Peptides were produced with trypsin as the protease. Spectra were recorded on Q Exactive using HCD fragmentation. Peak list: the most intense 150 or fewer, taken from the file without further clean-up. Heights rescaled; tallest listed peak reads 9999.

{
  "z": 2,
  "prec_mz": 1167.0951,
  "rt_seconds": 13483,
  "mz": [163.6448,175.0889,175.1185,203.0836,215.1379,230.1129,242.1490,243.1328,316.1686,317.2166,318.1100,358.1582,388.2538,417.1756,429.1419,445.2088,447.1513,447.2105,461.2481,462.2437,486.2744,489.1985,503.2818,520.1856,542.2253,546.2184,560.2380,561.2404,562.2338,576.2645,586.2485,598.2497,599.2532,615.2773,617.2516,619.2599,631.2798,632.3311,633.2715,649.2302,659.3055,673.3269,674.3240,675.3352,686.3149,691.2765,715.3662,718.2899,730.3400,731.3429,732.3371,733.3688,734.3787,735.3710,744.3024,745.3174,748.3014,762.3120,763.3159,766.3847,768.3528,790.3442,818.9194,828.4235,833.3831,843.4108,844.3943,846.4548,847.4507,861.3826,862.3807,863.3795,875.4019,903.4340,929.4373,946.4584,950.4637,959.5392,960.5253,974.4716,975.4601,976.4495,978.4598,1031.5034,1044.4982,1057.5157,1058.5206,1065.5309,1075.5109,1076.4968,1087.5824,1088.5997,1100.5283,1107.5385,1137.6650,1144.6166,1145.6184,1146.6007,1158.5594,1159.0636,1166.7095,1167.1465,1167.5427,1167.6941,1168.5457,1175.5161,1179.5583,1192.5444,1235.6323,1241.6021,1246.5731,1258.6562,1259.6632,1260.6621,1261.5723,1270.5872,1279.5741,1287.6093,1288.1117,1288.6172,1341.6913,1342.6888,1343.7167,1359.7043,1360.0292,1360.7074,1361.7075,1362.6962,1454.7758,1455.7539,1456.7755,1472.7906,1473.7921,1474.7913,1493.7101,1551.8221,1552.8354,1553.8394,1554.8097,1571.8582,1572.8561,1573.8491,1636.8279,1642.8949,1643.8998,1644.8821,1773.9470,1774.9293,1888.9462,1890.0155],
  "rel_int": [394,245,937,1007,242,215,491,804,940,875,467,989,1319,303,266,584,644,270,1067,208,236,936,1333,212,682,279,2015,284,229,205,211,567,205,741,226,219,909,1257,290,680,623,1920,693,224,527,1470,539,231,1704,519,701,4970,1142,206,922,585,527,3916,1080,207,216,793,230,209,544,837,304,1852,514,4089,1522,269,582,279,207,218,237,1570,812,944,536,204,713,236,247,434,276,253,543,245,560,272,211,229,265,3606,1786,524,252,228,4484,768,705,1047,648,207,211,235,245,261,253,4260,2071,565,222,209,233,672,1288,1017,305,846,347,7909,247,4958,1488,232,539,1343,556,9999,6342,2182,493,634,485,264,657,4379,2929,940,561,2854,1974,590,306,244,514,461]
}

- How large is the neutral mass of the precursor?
  Evaluating 2 × (m/z − 1.00728) gives 2332.176 Da.

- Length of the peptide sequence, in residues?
  22 residues long.

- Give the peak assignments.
  * 317.2166 = y3 +GLK
* 388.2538 = y4 +A
* 503.2818 = y5 +D
* 632.3311 = y6 +E
* 733.3688 = y7 +T
* 846.4548 = y8 +I
* 959.5392 = y9 +L
* 1087.5824 = y10 +Q
* 1144.6166 = y11 +G
* 1258.6562 = y12 +N
* 1359.7043 = y13 +T
* 1472.7906 = y14 +L
* 1571.8582 = y15 +V
* 1642.8949 = y16 +A
* 1773.9470 = y17 +M
* 1888.9462 = y18 +D
* 203.0836 = b2 +AM
* 316.1686 = b3 +L
* 445.2088 = b4 +E
* 560.2380 = b5 +D
* 691.2765 = b6 +M
* 762.3120 = b7 +A
* 861.3826 = b8 +V
* 974.4716 = b9 +L
* 1075.5109 = b10 +T
* 1246.5731 = b12 +NG
* 715.3662 = y7-H2O
* 1341.6913 = y13-H2O
* 1342.6888 = y13-NH3
* 1454.7758 = y14-H2O
* 1455.7539 = y14-NH3
* 542.2253 = b5-H2O
* 744.3024 = b7-H2O
* 175.0889 = a2
* 833.3831 = a8
* 1158.5594 = prec-NH3^2+
* 215.1379 = int. LT
* 242.1490 = int. QL
* 243.1328 = int. LE
* 318.1100 = int. DMA
* 358.1582 = int. LED
* 417.1756 = int. DMAV
* 447.1513 = int. EDMA
* 489.1985 = int. MLED
* 561.2404 = b5 iso1
* 734.3787 = y7 iso1
* 763.3159 = b7 iso1
* 847.4507 = y8 iso1
* 862.3807 = b8 iso1
* 863.3795 = b8 iso2
* 1145.6184 = y11 iso1
* 1159.0636 = prec-NH3^2+ iso1
* 1259.6632 = y12 iso1
* 1260.6621 = y12 iso2
* 1360.7074 = y13 iso1
* 1361.7075 = y13 iso2
* 1473.7921 = y14 iso1
* 1474.7913 = y14 iso2
* 1572.8561 = y15 iso1
* 1573.8491 = y15 iso2
* 1643.8998 = y16 iso1

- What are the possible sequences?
  #1 AMLEDMAVLTNGQLITEDAGLK 0.90

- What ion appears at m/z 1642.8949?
  m/z 1642.8949 is due to y16, that is, the last 16 residues (AVLTNGQLITEDAGLK), charge 1+.

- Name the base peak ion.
  The m/z 1472.7906 peak is y14, meaning the last 14 residues (LTNGQLITEDAGLK), charge 1+.

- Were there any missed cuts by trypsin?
  It has none.